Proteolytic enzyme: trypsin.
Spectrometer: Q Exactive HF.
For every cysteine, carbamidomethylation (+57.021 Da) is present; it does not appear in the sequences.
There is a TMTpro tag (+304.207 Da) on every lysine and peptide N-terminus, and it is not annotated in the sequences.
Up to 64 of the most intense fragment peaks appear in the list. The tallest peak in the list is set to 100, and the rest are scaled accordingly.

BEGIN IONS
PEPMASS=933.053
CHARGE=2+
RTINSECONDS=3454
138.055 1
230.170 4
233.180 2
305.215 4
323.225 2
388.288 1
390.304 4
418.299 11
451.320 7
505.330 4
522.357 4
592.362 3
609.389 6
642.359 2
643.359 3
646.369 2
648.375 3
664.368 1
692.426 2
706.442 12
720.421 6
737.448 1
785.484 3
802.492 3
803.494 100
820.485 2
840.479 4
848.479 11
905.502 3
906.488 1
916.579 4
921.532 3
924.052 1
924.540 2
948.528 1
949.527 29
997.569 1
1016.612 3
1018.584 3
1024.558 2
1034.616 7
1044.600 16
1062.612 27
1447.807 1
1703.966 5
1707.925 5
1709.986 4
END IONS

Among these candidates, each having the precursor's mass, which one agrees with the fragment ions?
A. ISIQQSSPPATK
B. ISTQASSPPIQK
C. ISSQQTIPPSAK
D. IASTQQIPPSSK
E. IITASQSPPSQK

C, peptide ISSQQTIPPSAK. Ion types: b and y; matched: 4 for A, 4 for B, 14 for C, 3 for D and 3 for E.

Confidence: firm
Ions assigned:
y1: 451.320
y2: 522.357
y3: 609.389
y4: 706.442
y5: 803.494
y6: 916.579
y11: 1447.807
b1: 418.299
b2: 505.330
b3: 592.362
b4: 720.421
b5: 848.479
b6: 949.527
b7: 1062.612
y5-H2O: 785.484
b7-H2O: 1044.600
a1: 390.304
a4: 692.426
a5: 820.485
a6: 921.532
a7: 1034.616
precursor-H2O 2+: 924.052
precursor-NH3 2+: 924.540
tag ion: 305.215